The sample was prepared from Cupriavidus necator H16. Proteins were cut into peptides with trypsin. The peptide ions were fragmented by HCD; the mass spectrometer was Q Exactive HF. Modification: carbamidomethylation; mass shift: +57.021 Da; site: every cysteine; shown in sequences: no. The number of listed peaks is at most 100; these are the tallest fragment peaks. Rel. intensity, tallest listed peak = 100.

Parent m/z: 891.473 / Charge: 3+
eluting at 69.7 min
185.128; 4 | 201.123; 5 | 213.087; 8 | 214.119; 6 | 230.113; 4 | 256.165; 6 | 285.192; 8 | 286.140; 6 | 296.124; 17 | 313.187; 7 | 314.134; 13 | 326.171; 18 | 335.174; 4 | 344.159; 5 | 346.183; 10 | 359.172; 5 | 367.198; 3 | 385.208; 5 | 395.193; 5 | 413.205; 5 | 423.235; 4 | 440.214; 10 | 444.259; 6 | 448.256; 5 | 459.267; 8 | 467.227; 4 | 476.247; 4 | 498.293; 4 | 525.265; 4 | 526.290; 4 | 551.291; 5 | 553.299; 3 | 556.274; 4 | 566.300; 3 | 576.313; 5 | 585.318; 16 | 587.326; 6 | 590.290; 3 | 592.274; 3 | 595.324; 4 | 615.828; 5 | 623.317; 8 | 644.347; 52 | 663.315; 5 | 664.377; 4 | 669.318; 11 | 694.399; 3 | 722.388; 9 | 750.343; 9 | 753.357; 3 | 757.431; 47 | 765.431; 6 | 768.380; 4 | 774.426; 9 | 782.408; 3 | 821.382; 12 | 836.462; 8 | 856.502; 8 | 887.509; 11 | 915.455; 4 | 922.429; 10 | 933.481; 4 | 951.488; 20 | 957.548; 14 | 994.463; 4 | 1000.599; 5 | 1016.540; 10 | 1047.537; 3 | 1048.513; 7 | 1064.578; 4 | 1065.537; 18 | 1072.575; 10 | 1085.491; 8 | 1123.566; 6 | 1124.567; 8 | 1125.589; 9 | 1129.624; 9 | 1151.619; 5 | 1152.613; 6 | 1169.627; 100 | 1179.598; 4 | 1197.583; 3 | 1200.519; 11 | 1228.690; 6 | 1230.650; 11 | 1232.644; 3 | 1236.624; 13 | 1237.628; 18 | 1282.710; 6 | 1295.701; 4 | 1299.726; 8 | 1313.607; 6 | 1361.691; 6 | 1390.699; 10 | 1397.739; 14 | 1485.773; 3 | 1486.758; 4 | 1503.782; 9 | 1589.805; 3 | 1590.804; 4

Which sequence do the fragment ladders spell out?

The precursor at m/z 891.473 with charge 3+ has a neutral mass of 2671.397 Da.

With water plus a proton (19.018) as the starting point, the y ladder from the C-terminus reads:
y 346.183: +327.165 = an open gap
y 459.267: +113.084 = L/I
y 587.326: +128.059 = Q
y 644.347: +57.021 = G
y 757.431: +113.084 = L/I
y 856.502: +99.071 = V
y 957.548: +101.046 = T
y 1072.575: +115.027 = D
y 1169.627: +97.052 = P
y 1282.710: +113.083 = L/I
y 1397.739: +115.029 = D
Delta mass, final y ion to intact peptide (MH+): 1274.67 = an open gap

Here is the b series, read from the N-terminus and starting from a proton (1.007):
b 214.119: +213.112 = possibly G + R, or N + V (order not shown)
b 313.187: +99.068 = V
b 476.247: +163.060 = Y
b 623.317: +147.070 = F
b 722.388: +99.071 = V
b 951.488: +229.100 = possibly Q + T (order not shown)
b 1065.537: +114.049 = N
b 1390.699: +325.162 = an open gap
b 1503.782: +113.083 = L/I

Given the precursor mass, the b ion at 1065.537 and the y ion at 1397.739 break bonds that are 210.14 apart: possibly L/I + P (order not shown)

These singly charged ions give only part of the sequence: <213.112>VYFV<229.100>N<210.14>DLPDTVLGQL<327.165>. L is written for L/I.

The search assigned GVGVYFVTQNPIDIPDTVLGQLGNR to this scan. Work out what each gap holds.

Gap 213.112 -> GVG (213.111)
Gap 229.100 -> TQ (229.106)
Gap 210.14 -> PI (210.137)
Gap 327.165 -> GNR (327.166)
The whole peptide comes to 2671.397 Da, against 2671.397 measured.

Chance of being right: 0.99
Fragment assignments: 201.12 [int VT], 213.09 [int PD], 214.12 [b_3], 230.11 [int TQ], 256.17 [int VGV], 285.19 [a_4], 296.12 [int PDT-18], 313.19 [b_4], 314.13 [int PDT], 326.17 [int PID], 344.16 [int TQN], 346.18 [y_3], 413.21 [int PDTV], 440.21 [int NPID], 448.26 [a_5], 459.27 [y_4], 467.23 [int GVYF], 476.25 [b_5], 526.29 [int PDTVL], 576.31 [y_11-18(2+)], 585.32 [y_11(2+)], 587.33 [y_5], 595.32 [a_6], 623.32 [b_6], 644.35 [y_6], 722.39 [b_7], 757.43 [y_7], 856.50 [y_8], 933.48 [b_9-18], 951.49 [b_9], 957.55 [y_9], 1016.54 [y_19-18(2+)], 1048.51 [b_10-17], 1065.54 [b_10], 1072.58 [y_10], 1151.62 [y_11-18], 1152.61 [y_11-18 iso1], 1169.63 [y_11], 1282.71 [y_12], 1390.70 [b_13], 1397.74 [y_13], 1485.77 [b_14-18], 1486.76 [b_14-17], 1503.78 [b_14]